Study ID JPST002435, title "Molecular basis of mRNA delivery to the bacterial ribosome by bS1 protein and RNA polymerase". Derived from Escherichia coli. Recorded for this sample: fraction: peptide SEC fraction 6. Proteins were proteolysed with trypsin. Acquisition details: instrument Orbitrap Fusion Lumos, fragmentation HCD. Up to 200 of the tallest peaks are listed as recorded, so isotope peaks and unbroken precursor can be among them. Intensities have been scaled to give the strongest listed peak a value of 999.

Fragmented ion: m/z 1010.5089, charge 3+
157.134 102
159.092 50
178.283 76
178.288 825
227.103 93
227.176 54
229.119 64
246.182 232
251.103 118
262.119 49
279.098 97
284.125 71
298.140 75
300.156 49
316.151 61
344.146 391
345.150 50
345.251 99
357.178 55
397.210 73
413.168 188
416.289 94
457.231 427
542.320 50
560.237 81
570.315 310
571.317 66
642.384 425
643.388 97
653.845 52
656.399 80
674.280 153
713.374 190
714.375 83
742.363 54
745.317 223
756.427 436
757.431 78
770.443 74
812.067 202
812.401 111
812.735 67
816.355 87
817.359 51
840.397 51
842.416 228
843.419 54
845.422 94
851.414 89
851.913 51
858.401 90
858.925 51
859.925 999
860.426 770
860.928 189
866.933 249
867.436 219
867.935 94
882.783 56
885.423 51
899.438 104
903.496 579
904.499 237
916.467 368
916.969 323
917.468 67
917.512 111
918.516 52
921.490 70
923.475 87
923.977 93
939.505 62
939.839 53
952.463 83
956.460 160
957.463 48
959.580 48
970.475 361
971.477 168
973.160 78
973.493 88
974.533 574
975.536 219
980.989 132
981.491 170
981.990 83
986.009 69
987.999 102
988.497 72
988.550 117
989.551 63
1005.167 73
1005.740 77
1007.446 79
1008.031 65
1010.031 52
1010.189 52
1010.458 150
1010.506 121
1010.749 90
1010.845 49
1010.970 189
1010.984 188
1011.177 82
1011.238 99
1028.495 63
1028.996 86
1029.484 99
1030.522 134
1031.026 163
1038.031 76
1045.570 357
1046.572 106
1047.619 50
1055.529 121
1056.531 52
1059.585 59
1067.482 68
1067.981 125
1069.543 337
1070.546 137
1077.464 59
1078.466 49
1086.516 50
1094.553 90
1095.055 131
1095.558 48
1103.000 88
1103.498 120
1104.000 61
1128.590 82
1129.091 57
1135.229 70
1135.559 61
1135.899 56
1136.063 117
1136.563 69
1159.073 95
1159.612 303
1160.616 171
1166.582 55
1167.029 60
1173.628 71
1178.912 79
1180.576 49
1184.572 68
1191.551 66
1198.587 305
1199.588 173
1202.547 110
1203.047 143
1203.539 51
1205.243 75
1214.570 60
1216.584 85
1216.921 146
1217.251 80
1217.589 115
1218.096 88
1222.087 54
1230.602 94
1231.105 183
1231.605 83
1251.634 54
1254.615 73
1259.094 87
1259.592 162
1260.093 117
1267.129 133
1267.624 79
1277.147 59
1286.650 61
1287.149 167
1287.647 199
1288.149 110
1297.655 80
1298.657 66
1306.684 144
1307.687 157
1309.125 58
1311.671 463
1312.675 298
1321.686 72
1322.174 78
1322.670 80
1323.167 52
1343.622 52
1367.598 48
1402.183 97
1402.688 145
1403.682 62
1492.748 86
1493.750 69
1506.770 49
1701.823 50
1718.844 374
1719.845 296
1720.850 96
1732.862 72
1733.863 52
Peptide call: DDLLLE(+14.02)EGAVELPEGEFNAAFNPEAVVK (fairly confident, 90%)
Modified residues: methylation on E6
Formula: C136H209N31O47
Mass error: +4.3 ppm
Cleavages seen: 21 of 27
Annotation:
- 227.103: int(PE)
- 227.176: int(LL)
- 229.119: int(DL)
- 246.182: y2
- 262.119: int(FN)
- 284.125: int(PEG)
- 298.140: int(PEA)
- 300.156: int(AVE)
- 316.151: a3
- 344.146: b3
- 345.150: b3 iso1
- 345.251: y3
- 357.178: int(EGAV)
- 397.210: int(LPEG)
- 413.168: int(PEGE)
- 416.289: y4
- 457.231: b4
- 542.320: a5
- 560.237: int(PEGEF)
- 570.315: b5
- 571.317: b5 iso1
- 642.384: y6
- 643.388: y6 iso1
- 653.845: y12^2+
- 674.280: int(PEGEFN)
- 713.374: b6
- 714.375: b6 iso1
- 756.427: y7
- 757.431: y7 iso1
- 842.416: b7
- 843.419: b7 iso1
- 851.414: y16-NH3^2+
- 851.913: y16-NH3^2+ iso1
- 859.925: y16^2+
- 860.426: y16^2+ iso1
- 860.928: y16^2+ iso2
- 899.438: b8
- 903.496: y8
- 904.499: y8 iso1
- 916.467: y17^2+
- 916.969: y17^2+ iso1
- 917.468: y17^2+ iso2
- 952.463: b9-H2O
- 970.475: b9
- 971.477: b9 iso1
- 974.533: y9
- 975.536: y9 iso1
- 980.989: y18^2+
- 981.491: y18^2+ iso1
- 981.990: y18^2+ iso2
- 1010.506: precursor^3+
- 1010.845: precursor^3+ iso1
- 1011.177: precursor^3+ iso2
- 1030.522: y19^2+
- 1031.026: y19^2+ iso1
- 1045.570: y10
- 1046.572: y10 iso1
- 1069.543: b10
- 1070.546: b10 iso1
- 1094.553: y21^2+
- 1095.055: y21^2+ iso1
- 1095.558: y21^2+ iso2
- 1159.073: y22^2+
- 1159.612: y11
- 1160.616: y11 iso1
- 1180.576: b11-H2O
- 1198.587: b11
- 1199.588: b11 iso1
- 1222.087: y23-NH3^2+
- 1230.602: y23^2+
- 1231.105: y23^2+ iso1
- 1231.605: y23^2+ iso2
- 1287.149: y24^2+
- 1287.647: y24^2+ iso1
- 1288.149: y24^2+ iso2
- 1306.684: y12
- 1307.687: y12 iso1
- 1311.671: b12
- 1312.675: b12 iso1
- 1492.748: y14
- 1493.750: y14 iso1
- 1701.823: y16-NH3
- 1718.844: y16
- 1719.845: y16 iso1
- 1720.850: y16 iso2